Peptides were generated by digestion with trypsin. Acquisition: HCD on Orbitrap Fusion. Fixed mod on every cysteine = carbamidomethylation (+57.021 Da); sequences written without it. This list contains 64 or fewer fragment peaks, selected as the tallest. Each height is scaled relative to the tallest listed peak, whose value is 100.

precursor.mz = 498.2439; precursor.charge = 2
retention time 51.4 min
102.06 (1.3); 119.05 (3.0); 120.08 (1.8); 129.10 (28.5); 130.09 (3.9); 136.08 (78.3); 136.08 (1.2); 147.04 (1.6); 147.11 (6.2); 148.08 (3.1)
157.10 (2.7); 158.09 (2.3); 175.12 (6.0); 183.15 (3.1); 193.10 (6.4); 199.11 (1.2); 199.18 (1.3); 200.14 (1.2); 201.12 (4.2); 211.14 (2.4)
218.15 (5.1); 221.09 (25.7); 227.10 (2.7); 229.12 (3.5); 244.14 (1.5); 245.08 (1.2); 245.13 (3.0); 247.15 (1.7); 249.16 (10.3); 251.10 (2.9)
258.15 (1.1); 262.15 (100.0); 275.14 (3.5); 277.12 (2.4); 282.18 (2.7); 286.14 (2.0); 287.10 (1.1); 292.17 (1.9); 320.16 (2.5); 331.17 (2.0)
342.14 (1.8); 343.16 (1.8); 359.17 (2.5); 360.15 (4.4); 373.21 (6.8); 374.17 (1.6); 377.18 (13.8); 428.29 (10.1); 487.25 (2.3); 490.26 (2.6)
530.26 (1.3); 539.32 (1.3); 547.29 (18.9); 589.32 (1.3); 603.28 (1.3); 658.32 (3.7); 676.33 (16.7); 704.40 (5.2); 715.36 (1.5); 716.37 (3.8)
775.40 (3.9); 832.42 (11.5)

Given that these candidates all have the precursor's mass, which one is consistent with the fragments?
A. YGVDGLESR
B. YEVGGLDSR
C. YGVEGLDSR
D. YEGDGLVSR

Best fit: C
Totals of matched b and y ions: 7 for A, 6 for B, 10 for C and 3 for D.

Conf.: 0.99
Peaks accounted for:
ion	m/z
y2	262.15
imm(Y)	136.08
int. GV-CO	129.10
b2	221.09
y5	547.29
y6	676.33
y3	377.18
y8	832.42
a2	193.10
y1	175.12
y3-NH3	360.15
int. VE-CO	201.12
y7	775.40
y6-H2O	658.32
int. VE	229.12
y2-NH3	245.13
int. GV	157.10
y4	490.26
b3	320.16
y3-H2O	359.17
y1-NH3	158.09
int. GVE	286.14
a3	292.17
int. GVEG	343.16
y2-H2O	244.14
y5-NH3	530.26
imm(E)	102.06